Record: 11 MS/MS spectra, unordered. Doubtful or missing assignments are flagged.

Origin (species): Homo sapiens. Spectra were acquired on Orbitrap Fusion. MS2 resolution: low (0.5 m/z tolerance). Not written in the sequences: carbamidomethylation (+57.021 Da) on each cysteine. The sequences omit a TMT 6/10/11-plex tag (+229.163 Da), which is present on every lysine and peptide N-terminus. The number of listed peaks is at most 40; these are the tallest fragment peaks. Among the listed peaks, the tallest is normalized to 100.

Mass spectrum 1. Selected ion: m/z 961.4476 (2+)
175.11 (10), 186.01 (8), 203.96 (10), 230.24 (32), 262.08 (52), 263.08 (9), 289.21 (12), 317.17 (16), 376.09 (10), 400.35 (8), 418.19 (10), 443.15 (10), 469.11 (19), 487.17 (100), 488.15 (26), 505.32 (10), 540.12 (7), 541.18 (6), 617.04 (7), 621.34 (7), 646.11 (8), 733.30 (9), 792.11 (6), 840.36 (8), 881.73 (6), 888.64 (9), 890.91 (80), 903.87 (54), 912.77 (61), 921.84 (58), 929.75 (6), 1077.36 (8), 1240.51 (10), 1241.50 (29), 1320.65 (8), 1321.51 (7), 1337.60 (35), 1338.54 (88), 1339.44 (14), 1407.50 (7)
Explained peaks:
- 175.11: y1
- 262.08: y2
- 289.21: a1
- 317.17: b1
- 418.19: b2
- 487.17: b3-H3PO4
- 488.15: b3-H3PO4 isotope
- 733.30: y6
- 912.77: parent-H3PO4 2+
- 1240.51: y11
- 1320.65: y12-NH3
- 1321.51: y12-NH3 isotope
- 1337.60: y12
Leading candidate: STS(ph)PPPSPEVWADSR [good]; or STSPPPS(ph)PEVWADSR [speculative]
Bonds covered: 7 of 14 | Taxon: Homo sapiens | Precursor neutral mass: 1920.881 Da

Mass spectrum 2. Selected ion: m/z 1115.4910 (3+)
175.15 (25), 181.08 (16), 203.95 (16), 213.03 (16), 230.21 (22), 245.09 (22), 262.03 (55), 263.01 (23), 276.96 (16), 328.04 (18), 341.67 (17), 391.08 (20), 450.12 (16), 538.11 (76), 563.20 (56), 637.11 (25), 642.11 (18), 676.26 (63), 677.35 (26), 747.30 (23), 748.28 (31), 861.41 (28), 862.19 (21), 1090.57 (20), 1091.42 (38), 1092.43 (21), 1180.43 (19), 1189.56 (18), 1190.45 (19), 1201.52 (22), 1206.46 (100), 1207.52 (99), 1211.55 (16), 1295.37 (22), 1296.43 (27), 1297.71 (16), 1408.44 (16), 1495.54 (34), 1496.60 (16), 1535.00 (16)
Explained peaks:
- 175.15: y1
- 262.03: y2
- 391.08: y3
- 450.12: b2
- 538.11: y4
- 563.20: b3
- 637.11: y5
- 676.26: b4
- 677.35: b4 isotope
- 747.30: b5
- 748.28: y13-H3PO4 2+
- 861.41: b6
- 1091.42: b8
- 1092.43: b8 isotope
- 1180.43: y10-H3PO4
- 1190.45: b20-H3PO4 2+
- 1206.46: b9
- 1295.37: y11-H3PO4
- 1408.44: y12-H3PO4
- 1495.54: y13-H3PO4
- 1496.60: y13-H3PO4 isotope
Leading candidate: YGLLANTEDPTEM(ox)ASLDS(ph)DEETVFESR [tentative]; or YGLLANTEDPTEM(ox)ASLDSDEET(ph)VFESR [tentative]
Taxon: Homo sapiens | Precursor neutral mass: 3343.451 Da

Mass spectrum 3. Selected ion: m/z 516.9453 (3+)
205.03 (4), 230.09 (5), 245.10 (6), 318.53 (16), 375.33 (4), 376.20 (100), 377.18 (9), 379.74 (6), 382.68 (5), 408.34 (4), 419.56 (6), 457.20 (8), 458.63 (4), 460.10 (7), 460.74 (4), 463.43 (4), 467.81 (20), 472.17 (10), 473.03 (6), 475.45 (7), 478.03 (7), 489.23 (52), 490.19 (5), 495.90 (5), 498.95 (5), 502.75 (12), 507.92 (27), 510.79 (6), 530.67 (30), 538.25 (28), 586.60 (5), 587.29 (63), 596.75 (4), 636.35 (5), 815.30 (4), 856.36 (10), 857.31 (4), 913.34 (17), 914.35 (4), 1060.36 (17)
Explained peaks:
- 245.10: y2 2+
- 318.53: y3 2+
- 376.20: y1
- 377.18: y1 isotope
- 379.74: b5-H3PO4 2+
- 382.68: y5 2+
- 408.34: b6-H3PO4 2+
- 457.20: b6 2+
- 472.17: y2-NH3
- 489.23: y2
- 490.19: y2 isotope
- 530.67: b7 2+
- 538.25: b8-H3PO4 2+
- 587.29: b8 2+
- 636.35: y3
- 815.30: b6-H3PO4
- 856.36: b5
- 857.31: b5 isotope
- 913.34: b6
- 914.35: b6 isotope
- 1060.36: b7
Leading candidate: WS(ph)TTAGFLK [fair]; or WST(ph)TAGFLK [speculative]; or WSTT(ph)AGFLK [speculative]
Taxon: Homo sapiens | Precursor neutral mass: 1547.814 Da

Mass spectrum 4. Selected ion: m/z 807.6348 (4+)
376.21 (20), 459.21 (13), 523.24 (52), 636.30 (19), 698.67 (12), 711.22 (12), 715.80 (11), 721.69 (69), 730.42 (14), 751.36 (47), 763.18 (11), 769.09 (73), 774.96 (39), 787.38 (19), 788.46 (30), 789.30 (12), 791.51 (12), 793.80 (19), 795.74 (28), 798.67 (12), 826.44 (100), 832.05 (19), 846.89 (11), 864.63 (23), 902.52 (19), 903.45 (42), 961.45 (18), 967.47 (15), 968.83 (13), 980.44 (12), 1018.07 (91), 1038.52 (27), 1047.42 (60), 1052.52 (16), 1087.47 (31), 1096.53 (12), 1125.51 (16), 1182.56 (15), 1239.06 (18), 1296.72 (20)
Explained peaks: none
Leading candidate: no peptide assigned
Precursor neutral mass: 3226.510 Da

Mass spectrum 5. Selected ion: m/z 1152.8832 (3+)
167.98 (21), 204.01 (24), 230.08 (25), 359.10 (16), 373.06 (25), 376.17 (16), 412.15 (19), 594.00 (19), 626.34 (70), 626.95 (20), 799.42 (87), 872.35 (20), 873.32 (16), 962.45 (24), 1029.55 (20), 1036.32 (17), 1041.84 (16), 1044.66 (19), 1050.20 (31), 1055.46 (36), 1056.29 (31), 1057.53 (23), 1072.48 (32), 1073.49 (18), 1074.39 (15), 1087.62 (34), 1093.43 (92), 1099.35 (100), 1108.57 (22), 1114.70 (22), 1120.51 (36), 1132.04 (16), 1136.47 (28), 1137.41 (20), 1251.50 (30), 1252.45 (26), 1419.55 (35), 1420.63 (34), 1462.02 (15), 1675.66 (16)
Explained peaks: none
Leading candidate: not identified
Precursor neutral mass: 3455.628 Da

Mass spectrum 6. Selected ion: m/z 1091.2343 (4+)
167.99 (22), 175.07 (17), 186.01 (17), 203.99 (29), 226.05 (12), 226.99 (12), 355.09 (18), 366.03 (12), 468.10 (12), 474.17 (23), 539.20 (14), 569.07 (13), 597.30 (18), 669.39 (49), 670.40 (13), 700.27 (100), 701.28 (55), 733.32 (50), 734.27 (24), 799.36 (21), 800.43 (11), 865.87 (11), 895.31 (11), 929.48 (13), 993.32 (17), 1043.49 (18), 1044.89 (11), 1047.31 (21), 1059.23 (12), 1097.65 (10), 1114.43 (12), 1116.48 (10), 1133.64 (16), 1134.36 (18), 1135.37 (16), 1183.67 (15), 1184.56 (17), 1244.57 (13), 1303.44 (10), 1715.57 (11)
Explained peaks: none
Leading candidate: unidentified
Precursor neutral mass: 4360.908 Da

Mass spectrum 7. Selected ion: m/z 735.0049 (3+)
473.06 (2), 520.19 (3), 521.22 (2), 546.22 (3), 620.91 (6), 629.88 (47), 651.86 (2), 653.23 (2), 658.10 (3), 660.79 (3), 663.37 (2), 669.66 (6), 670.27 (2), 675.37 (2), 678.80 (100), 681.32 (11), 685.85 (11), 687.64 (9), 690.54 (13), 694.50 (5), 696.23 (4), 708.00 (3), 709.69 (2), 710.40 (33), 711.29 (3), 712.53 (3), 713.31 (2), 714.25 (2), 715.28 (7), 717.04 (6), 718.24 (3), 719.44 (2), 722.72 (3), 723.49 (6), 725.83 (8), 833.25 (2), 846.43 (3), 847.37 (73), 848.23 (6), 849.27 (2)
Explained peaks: none
Leading candidate: none found
Precursor neutral mass: 2201.993 Da

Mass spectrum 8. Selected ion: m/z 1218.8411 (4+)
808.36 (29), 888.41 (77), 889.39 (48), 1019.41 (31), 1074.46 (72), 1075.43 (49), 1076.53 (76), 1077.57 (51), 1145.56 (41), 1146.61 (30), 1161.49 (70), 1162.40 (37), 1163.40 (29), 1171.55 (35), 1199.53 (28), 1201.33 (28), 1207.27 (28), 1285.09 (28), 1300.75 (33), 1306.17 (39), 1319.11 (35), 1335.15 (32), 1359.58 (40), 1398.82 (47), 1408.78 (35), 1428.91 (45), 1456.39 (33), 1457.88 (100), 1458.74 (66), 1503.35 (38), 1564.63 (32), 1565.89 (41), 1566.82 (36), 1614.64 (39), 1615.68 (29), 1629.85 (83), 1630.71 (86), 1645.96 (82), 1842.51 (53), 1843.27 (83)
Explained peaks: none
Leading candidate: no peptide assigned
Precursor neutral mass: 4871.335 Da

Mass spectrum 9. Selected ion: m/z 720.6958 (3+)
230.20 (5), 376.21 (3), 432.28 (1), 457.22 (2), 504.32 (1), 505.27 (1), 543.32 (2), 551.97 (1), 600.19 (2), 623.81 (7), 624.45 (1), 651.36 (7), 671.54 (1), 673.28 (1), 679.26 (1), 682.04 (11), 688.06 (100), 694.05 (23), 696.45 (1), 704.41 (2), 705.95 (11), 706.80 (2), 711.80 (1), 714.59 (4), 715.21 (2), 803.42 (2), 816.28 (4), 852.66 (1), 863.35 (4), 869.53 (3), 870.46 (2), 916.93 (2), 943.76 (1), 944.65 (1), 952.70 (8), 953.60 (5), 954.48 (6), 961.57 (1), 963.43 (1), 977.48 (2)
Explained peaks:
- 376.21: y1
- 600.19: b9-H3PO4 2+
- 623.81: y8 2+
- 651.36: y3
- 688.06: parent-H3PO4 3+
- 803.42: y11 2+
- 816.28: b6-H3PO4
- 863.35: y5
Leading candidate: SAS(ph)TEELRNPDFQK [tentative]; or S(ph)ASTEELRNPDFQK [tentative]
Taxon: Homo sapiens | Precursor neutral mass: 2159.066 Da

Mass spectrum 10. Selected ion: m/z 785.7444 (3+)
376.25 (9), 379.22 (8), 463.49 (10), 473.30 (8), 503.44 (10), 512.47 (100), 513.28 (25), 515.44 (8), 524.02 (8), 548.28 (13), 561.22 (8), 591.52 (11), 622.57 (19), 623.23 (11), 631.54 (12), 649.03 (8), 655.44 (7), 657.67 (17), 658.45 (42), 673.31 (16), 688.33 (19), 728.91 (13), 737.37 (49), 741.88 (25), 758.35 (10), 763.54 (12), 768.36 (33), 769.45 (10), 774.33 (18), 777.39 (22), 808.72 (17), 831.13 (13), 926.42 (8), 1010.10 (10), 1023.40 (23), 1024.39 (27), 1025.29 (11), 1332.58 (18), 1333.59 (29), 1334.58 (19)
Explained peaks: none
Leading candidate: unknown
Precursor neutral mass: 2354.211 Da

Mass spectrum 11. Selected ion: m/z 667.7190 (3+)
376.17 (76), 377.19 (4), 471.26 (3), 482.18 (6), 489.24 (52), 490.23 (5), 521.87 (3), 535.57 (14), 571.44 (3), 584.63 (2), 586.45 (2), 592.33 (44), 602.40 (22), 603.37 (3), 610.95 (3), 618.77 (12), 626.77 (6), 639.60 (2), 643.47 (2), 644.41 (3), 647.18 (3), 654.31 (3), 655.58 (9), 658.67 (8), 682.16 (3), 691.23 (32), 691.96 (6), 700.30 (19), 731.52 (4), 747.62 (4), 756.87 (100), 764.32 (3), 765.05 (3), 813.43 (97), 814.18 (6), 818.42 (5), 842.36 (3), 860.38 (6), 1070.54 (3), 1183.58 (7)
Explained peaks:
- 376.17: y1
- 377.19: y1 isotope
- 489.24: y2
- 490.23: y2 isotope
- 535.57: b8 2+
- 571.44: y8 2+
- 592.33: b9 2+
- 602.40: y3
- 603.37: y3 isotope
- 626.77: b10-H2O 2+
- 654.31: y10-H3PO4 2+
- 691.23: b11-H2O 2+
- 700.30: b11 2+
- 731.52: y4
- 756.87: b12 2+
- 764.32: b13-H3PO4 2+
- 813.43: b13 2+
- 818.42: y5
- 860.38: b6
- 1070.54: b8
- 1183.58: b9
Leading candidate: ATPPPS(ph)PLLSELLK [tentative]; or AT(ph)PPPSPLLSELLK [tentative]
Precursor neutral mass: 2000.135 Da